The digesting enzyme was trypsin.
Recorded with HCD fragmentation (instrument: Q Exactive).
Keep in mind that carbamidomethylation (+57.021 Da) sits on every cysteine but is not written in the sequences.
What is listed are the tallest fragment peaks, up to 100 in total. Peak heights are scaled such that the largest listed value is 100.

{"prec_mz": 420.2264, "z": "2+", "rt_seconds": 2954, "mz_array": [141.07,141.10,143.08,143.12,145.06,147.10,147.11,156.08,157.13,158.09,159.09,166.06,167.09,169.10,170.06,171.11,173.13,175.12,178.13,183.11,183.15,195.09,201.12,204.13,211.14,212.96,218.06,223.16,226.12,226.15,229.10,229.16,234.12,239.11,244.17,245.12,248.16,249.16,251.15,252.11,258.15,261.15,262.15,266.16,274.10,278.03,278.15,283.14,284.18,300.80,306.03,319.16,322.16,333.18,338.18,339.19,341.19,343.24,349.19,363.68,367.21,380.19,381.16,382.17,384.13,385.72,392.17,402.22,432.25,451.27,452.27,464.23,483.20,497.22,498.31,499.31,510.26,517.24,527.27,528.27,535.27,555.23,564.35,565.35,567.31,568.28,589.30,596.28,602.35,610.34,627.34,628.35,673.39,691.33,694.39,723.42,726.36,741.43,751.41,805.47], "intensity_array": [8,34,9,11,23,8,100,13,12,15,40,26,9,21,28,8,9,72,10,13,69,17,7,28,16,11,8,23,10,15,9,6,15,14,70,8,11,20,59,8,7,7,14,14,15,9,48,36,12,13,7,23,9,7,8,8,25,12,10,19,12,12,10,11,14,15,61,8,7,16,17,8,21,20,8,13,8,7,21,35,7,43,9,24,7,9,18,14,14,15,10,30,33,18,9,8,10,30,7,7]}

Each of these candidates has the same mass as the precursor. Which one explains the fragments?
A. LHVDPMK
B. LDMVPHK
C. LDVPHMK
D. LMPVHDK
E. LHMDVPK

E - LHMDVPK.

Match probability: 90%
Labelled peaks:
m/z 147.11: y1
m/z 244.17: y2
m/z 251.15: b2
m/z 223.16: a2
m/z 497.22: b4
m/z 363.68: y6++
m/z 589.30: y5
m/z 226.15: y2-H2O
m/z 596.28: b5
m/z 343.24: y3
m/z 726.36: y6